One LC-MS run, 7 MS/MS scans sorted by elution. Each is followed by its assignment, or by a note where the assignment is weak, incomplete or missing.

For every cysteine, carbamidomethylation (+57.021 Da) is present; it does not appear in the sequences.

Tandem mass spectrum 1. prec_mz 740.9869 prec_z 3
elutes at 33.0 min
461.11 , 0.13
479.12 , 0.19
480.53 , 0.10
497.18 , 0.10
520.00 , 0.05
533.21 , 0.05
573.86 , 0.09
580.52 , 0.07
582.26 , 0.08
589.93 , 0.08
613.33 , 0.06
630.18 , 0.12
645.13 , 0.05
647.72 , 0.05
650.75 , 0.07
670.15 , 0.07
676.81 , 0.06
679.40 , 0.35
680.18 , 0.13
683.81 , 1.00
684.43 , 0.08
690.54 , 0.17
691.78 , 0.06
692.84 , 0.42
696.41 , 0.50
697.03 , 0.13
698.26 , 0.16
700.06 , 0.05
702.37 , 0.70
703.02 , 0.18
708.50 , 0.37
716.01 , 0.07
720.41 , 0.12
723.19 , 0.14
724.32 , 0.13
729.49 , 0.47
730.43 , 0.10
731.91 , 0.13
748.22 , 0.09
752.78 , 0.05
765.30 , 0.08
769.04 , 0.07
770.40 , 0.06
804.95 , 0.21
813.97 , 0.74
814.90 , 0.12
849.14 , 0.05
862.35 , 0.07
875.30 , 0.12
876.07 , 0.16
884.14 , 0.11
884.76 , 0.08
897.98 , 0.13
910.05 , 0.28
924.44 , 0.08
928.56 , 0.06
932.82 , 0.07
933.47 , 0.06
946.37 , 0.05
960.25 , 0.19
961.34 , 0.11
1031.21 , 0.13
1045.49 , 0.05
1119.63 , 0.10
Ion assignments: 533.21 is y5, 960.25 is y8, 580.52 is y10^2+, 679.40 is y12^2+, 813.97 is y15^2+, 932.82 is y17^2+, 683.81 is y19^3+, 862.35 is y8-H3PO4, 933.47 is y9-H3PO4, 497.18 is b6-H3PO4, 582.26 is b13-H3PO4^2+ or y11-H3PO4^2+, 708.50 is precursor-H3PO4^3+
Possible sequences: {"DGPSS(ph)APATPTKAPYS(ph)PTTSK": "30%", "DGPSS(ph)APATPTKAPYSPTTS(ph)K": "25%", "DGPSS(ph)APATPTKAPYSPTT(ph)SK": "10%", "DGPSS(ph)APATPTKAPYSPT(ph)TSK": "10%"}
Same sequence; the site is what is uncertain.

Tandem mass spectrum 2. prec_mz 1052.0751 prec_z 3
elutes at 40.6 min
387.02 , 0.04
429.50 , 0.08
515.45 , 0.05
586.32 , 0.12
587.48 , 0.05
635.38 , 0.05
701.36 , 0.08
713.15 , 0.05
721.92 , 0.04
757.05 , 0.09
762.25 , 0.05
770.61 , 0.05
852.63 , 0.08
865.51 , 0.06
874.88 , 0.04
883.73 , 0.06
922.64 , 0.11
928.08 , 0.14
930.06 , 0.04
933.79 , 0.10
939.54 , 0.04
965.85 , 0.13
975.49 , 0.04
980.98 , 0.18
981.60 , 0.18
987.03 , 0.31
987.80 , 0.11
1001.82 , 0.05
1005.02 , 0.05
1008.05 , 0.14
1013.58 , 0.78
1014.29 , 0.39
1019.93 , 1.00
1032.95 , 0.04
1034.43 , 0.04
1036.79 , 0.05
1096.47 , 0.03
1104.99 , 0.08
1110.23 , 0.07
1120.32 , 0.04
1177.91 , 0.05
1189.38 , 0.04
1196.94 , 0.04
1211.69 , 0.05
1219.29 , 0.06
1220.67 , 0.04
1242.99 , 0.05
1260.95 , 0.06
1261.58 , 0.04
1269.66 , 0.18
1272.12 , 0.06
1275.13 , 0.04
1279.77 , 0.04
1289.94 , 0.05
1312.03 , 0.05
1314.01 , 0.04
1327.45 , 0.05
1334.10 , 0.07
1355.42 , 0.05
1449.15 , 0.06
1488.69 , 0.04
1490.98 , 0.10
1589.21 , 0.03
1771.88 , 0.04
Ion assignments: 387.02 is y3, 515.45 is y4, 586.32 is y5, 701.36 is y6, 1355.42 is y12, 1269.66 is y22^2+, 928.08 is y24^3+, 1177.91 is b20^2+, 1490.98 is b26^2+, 1005.02 is y18-H3PO4^2+, 1104.99 is y20-H3PO4^2+, 1220.67 is y22-H3PO4^2+, 587.48 is y5 M+1
Possible sequences: {"(ac)-TDDQDCAAELEKVDS(ph)SS(ph)EDGVDAKPDR": "45%", "(ac)-TDDQDCAAELEKVDS(ph)S(ph)SEDGVDAKPDR": "30%", "(ac)-TDDQDCAAELEKVDSS(ph)S(ph)EDGVDAKPDR": "25%"}
Same sequence; the site is what is uncertain.

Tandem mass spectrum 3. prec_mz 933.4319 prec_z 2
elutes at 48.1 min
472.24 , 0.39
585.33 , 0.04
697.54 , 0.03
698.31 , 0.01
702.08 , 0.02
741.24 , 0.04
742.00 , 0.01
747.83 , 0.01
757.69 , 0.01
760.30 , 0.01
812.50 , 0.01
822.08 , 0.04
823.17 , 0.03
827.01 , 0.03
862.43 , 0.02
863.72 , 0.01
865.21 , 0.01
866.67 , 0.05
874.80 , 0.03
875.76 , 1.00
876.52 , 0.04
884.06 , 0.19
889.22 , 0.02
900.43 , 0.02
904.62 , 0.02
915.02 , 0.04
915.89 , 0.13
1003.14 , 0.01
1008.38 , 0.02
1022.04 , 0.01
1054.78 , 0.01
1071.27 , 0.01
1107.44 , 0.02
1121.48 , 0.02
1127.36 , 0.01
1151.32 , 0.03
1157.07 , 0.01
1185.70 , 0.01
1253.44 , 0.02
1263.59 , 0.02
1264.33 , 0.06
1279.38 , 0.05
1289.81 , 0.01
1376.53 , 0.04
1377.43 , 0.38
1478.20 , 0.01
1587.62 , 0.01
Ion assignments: 472.24 is y4, 585.33 is y5, 760.30 is b8-H3PO4, 1151.32 is b10-NH3, 1263.59 is b11-H2O, 1264.33 is b11-NH3, 1376.53 is b12-H2O, 1377.43 is b12-NH3, 884.06 is precursor-H3PO4^2+
Possible sequences: {"QPAS(ph)LHGST(ph)ELLPLSR": "80%", "QPAS(ph)LHGS(ph)TELLPLSR": "10%", "QPASLHGS(ph)T(ph)ELLPLSR": "5%"}
Same sequence; the site is what is uncertain.

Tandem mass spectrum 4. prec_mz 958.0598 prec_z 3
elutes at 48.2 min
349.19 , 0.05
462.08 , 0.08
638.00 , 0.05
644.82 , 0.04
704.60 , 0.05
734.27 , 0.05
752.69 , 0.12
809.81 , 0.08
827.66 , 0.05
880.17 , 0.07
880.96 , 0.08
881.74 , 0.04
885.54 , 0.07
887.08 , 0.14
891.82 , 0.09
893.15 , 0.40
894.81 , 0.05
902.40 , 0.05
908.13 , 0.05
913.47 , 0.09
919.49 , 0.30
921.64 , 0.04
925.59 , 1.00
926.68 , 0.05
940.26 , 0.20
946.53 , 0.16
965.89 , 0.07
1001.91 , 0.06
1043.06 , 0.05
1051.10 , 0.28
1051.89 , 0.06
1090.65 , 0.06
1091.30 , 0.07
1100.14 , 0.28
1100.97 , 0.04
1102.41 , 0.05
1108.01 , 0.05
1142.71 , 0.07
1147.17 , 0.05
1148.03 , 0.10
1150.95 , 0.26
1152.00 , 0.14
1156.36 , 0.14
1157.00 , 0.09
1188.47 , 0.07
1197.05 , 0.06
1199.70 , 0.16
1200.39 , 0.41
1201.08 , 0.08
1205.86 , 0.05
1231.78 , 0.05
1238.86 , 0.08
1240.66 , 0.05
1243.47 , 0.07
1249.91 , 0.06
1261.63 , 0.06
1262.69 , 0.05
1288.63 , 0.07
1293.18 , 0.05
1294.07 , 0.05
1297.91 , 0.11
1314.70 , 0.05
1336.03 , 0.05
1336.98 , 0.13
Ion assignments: 349.19 is y3, 462.08 is y4, 704.60 is y6, 1100.14 is y18^2+, 1156.36 is y19^2+, 1200.39 is y20^2+, 1293.18 is y22^2+, 1336.98 is y23^2+, 752.69 is b14^2+, 919.49 is b16^2+, 1205.86 is b21^2+, 1297.91 is b23^2+, 902.40 is y8-H2O, 1051.10 is y18-H3PO4^2+, 1150.95 is y20-H3PO4^2+, 1314.70 is b24-H3PO4^2+, 925.59 is precursor-H3PO4^3+
Possible sequences: {"LSSSVSLGNNHEYDS(ph)S(ph)DTDEIIAMK": "30%", "LSSSVSLGNNHEYDS(ph)SDT(ph)DEIIAMK": "25%", "LSSSVSLGNNHEYDSS(ph)DT(ph)DEIIAMK": "20%", "LSSSVSLGNNHEY(ph)DS(ph)SDTDEIIAMK": "10%"}
Same sequence; the site is what is uncertain.

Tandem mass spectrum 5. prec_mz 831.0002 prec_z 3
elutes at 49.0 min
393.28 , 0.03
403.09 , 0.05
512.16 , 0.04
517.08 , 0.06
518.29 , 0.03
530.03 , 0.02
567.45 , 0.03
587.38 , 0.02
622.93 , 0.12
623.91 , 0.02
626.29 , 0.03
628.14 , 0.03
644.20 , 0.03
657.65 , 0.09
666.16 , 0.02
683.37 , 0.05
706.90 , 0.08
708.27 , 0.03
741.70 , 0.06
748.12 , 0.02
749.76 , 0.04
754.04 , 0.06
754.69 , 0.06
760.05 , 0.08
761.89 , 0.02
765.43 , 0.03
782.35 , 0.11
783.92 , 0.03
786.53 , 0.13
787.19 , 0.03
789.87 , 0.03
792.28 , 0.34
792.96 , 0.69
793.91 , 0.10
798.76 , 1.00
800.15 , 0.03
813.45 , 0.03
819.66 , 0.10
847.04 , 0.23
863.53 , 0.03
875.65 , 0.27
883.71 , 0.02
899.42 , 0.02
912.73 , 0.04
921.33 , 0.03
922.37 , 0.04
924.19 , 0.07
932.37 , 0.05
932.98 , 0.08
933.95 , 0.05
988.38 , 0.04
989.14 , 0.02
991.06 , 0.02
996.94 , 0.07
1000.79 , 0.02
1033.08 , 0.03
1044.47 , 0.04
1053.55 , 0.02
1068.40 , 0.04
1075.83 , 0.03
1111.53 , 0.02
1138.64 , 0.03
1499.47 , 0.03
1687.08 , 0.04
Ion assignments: 393.28 is y3, 622.93 is y11^2+, 847.04 is y15^2+, 875.65 is y16^2+, 932.37 is y17^2+, 996.94 is y18^2+, 628.14 is b5, 922.37 is b16^2+, 657.65 is y12-H3PO4^2+, 883.71 is y17-H3PO4^2+, 530.03 is b5-H3PO4, 644.20 is b6-H3PO4, 782.35 is b7-NH3, 1000.79 is b19-H3PO4^2+, 1044.47 is b20-H3PO4^2+, 786.53 is y7-H2O or b14^2+, 798.76 is precursor-H3PO4^3+
Possible sequences: {"S(ph)SDEENGPPSS(ph)PDLDRIAASMR": "35%", "SS(ph)DEENGPPSS(ph)PDLDRIAASMR": "30%", "SS(ph)DEENGPPS(ph)SPDLDRIAASMR": "15%", "S(ph)SDEENGPPS(ph)SPDLDRIAASMR": "15%"}
Same sequence; the site is what is uncertain.

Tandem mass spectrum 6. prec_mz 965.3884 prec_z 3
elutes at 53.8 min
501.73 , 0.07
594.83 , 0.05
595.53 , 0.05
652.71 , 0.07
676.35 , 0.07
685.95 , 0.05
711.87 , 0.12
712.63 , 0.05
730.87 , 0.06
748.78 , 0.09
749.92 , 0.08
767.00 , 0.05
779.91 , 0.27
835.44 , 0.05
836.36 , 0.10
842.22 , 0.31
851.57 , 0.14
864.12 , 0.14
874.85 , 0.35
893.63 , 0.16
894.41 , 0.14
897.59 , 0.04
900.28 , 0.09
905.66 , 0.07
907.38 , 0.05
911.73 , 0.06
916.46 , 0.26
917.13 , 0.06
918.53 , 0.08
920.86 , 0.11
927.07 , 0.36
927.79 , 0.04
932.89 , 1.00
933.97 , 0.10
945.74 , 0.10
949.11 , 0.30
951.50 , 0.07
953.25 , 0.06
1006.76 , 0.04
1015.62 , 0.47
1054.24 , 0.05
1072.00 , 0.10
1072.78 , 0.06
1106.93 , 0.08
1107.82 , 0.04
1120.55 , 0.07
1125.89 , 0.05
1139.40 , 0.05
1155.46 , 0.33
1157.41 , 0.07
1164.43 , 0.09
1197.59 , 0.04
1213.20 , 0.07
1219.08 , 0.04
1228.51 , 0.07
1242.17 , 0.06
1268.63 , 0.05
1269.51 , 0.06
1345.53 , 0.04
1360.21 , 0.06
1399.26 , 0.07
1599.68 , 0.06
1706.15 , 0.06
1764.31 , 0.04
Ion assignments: 594.83 is y9^2+, 676.35 is y10^2+, 711.87 is y11^2+, 893.63 is y14^2+, 1015.62 is y16^2+, 1072.00 is y17^2+, 1155.46 is y18^2+, 1213.20 is y19^2+, 1164.43 is y19-H3PO4^2+, 932.89 is precursor-H3PO4^3+
Possible sequences: {"S(ph)SSQDS(ph)LDESM(ox)EAYWTELENIKR": "30%", "SS(ph)SQDS(ph)LDESM(ox)EAYWTELENIKR": "25%", "SSS(ph)QDS(ph)LDESM(ox)EAYWTELENIKR": "20%"}
Same sequence; the site is what is uncertain.

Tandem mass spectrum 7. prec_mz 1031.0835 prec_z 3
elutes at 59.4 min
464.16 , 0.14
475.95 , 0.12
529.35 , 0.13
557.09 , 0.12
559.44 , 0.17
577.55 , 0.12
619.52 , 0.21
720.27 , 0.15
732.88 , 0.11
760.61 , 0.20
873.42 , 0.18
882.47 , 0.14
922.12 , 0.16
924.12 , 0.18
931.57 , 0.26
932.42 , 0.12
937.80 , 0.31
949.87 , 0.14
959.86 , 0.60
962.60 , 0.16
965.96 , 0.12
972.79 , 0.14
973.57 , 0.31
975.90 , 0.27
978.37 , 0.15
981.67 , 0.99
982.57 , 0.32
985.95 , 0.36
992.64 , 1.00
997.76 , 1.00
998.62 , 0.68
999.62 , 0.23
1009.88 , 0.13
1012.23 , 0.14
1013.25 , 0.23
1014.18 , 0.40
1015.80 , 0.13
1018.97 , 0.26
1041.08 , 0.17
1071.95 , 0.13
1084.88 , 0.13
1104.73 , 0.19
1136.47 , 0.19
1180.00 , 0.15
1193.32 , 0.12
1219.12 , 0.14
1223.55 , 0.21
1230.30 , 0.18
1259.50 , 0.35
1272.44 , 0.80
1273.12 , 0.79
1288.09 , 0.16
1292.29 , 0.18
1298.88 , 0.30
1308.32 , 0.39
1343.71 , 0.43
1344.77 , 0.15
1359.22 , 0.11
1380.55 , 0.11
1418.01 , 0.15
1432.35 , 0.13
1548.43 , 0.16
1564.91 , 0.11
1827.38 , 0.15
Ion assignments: 557.09 is y4, 1014.18 is y8, 1343.71 is y11, 1180.00 is y20^2+, 1272.44 is y22^2+, 949.87 is y24^3+, 937.80 is b24^3+, 1041.08 is b19-H3PO4^2+, 1219.12 is b22-H3PO4^2+, 882.47 is b16-H3PO4^2+ or b7-H2O, 1344.77 is y11 M+1
Possible sequences: {"MLHS(ph)PSS(ph)PSEHGLDLLDTTELNM(ox)EDF": "40%", "MLHS(ph)PSSPS(ph)EHGLDLLDTTELNM(ox)EDF": "25%", "MLHSPSS(ph)PS(ph)EHGLDLLDTTELNM(ox)EDF": "5%", "MLHSPS(ph)S(ph)PSEHGLDLLDTTELNM(ox)EDF": "5%"}
Same sequence; the site is what is uncertain.

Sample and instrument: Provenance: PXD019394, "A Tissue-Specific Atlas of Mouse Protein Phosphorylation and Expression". Taxon: Mus musculus. The sample: run type: fraction series; material: testis; extract: phosphopeptides, SCX-IMAC enrichment; fraction: 4. Digested with trypsin. The mass spectrometer used was LTQ Orbitrap, with CID as the fragmentation method. Fragments were measured at unit resolution, so match them within 0.5 m/z.